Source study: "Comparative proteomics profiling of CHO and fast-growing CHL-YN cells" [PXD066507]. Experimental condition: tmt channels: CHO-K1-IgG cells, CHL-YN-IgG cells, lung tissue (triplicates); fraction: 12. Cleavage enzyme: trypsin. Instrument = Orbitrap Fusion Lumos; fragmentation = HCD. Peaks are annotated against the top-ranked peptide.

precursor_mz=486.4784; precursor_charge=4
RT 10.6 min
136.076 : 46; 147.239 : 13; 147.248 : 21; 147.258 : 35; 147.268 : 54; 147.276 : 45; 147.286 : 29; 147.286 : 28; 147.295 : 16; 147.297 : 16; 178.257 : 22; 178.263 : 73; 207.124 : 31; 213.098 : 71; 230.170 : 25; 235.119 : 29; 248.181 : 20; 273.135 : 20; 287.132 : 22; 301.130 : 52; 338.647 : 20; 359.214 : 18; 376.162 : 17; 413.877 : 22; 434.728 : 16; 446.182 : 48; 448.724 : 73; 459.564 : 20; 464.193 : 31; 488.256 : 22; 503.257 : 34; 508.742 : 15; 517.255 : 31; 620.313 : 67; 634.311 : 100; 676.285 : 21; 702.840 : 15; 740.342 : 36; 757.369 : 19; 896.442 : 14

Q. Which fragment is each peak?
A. immonium Y 136.076 | y2+ 213.098 | tag ion 230.170 | y5++ 338.647 | b1+ 359.214 | y3+ 376.162 | b5++ 448.724 | int. HYY 464.193 | b2+ 488.256 | b6-NH3++ 508.742 | b6++ 517.255 | b8++ 634.311 | y5+ 676.285 | b9++ 702.840 | b4+ 740.342 | b5+ 896.442

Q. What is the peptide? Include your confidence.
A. (tmt)-EEHDRHPHHYYHG (confidence 0.99)

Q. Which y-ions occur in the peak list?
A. y2, y3 and y5.

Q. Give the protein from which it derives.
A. Pre-B-cell leukemia transcription factor-interacting protein 1 isoform X1 (Pbxip1, A0A9J7J9V7), residues 793 to 805 (other genes whose proteins hold it: 2).

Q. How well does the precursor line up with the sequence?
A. The theoretical value, m/z 486.4778, yields a relative error of +1.2 ppm.